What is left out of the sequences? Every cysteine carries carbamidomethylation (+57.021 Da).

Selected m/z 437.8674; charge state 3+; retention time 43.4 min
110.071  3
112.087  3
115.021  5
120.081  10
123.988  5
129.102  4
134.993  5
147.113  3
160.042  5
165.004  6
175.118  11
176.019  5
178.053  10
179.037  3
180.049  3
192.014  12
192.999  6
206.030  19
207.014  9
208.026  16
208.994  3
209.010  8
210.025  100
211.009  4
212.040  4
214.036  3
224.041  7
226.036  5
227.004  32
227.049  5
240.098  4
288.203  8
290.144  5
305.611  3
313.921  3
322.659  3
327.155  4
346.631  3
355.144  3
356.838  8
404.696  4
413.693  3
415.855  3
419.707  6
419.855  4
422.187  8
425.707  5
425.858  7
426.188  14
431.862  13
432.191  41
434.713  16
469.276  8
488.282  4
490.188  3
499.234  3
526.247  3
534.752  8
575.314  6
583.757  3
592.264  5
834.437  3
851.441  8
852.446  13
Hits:
- QDAEGVVSAELR with a calcium ion in place of two protons (+37.947 Da); the site is not settled (0.55)
Ions assigned:
110.071  3 [?]
112.087  3 [imm. R-NH3]
115.021  5 [?]
120.081  10 [?]
123.988  5 [?]
129.102  4 [?]
134.993  5 [?]
147.113  3 [?]
160.042  5 [?]
165.004  6 [?]
175.118  11 [y1]
176.019  5 [?]
178.053  10 [?]
179.037  3 [?]
180.049  3 [?]
192.014  12 [?]
192.999  6 [?]
206.030  19 [?]
207.014  9 [?]
208.026  16 [?]
208.994  3 [?]
209.010  8 [?]
210.025  100 [?]
211.009  4 [?]
212.040  4 [?]
214.036  3 [?]
224.041  7 [?]
226.036  5 [?]
227.004  32 [?]
227.049  5 [?]
240.098  4 [?]
288.203  8 [y2]
290.144  5 [?]
305.611  3 [?]
313.921  3 [?]
322.659  3 [?]
327.155  4 [?]
346.631  3 [?]
355.144  3 [?]
356.838  8 [y10³⁺]
404.696  4 [?]
413.693  3 [?]
415.855  3 [?]
419.707  6 [?]
419.855  4 [?]
422.187  8 [?]
425.707  5 [?]
425.858  7 [?]
426.188  14 [?]
431.862  13 [prec-H2O³⁺]
432.191  41 [prec-NH3³⁺]
434.713  16 [?]
469.276  8 [?]
488.282  4 [y4]
490.188  3 [?]
499.234  3 [y9²⁺]
526.247  3 [?]
534.752  8 [y10²⁺]
575.314  6 [y5]
583.757  3 [y11-NH3²⁺]
592.264  5 [y11²⁺]
834.437  3 [?]
851.441  8 [?]
852.446  13 [?]

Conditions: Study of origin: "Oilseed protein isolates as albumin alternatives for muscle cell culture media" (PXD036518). The sample: organism: Brassica napus; material: rapeseed protein isolate; extract: alkaline extraction, acid precipitation, soluble at pH 7.2, ultrafiltration 3 kDa. The peptides result from digestion with trypsin. How were the spectra acquired? On Orbitrap Exploris 480, using HCD.